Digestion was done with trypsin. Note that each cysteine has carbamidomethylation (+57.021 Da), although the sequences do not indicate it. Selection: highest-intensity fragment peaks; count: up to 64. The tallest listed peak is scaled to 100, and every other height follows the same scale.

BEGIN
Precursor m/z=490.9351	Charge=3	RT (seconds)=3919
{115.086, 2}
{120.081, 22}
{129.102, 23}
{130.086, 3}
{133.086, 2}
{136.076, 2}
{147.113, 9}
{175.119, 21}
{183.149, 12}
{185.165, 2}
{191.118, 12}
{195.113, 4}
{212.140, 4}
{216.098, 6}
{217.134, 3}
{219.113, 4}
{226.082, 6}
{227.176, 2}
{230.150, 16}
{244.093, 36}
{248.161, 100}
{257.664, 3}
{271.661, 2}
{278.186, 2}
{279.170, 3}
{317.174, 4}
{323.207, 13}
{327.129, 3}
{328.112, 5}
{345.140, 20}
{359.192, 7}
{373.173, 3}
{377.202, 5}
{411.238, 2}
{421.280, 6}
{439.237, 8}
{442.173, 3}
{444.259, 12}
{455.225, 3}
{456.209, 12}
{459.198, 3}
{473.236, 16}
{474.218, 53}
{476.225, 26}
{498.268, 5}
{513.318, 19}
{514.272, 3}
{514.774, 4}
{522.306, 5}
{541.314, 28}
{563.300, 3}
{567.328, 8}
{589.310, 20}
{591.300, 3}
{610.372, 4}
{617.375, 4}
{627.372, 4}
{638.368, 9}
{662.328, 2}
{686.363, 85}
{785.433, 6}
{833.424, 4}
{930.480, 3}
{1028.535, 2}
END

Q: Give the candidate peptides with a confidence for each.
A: {"AFKPPPFPLWDR": "99%"}

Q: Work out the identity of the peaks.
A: y5+ 686.363, b5+ 541.314, y3+ 476.225, immonium F 120.081, y1+ 175.119, y4+ 589.310, a5+ 513.318, KPP internal 323.207, b4+ 444.259, a2+ 191.118, b6+ 638.368, PPPF internal 439.237, b7+ 785.433, a6+ 610.372, y6+ 833.424, b2+ 219.113, y7+ 930.480, y3-NH3+ 459.198, y8++ 514.272

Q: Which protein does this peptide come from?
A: Nudix hydrolase domain-containing protein (SMACR_02994, A0A8S8ZYE7), residues 105 to 116.

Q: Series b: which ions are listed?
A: b2, b4, b5, b6 and b7.

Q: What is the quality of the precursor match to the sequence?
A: theoretical_mz=490.9346; error=+1.0 ppm.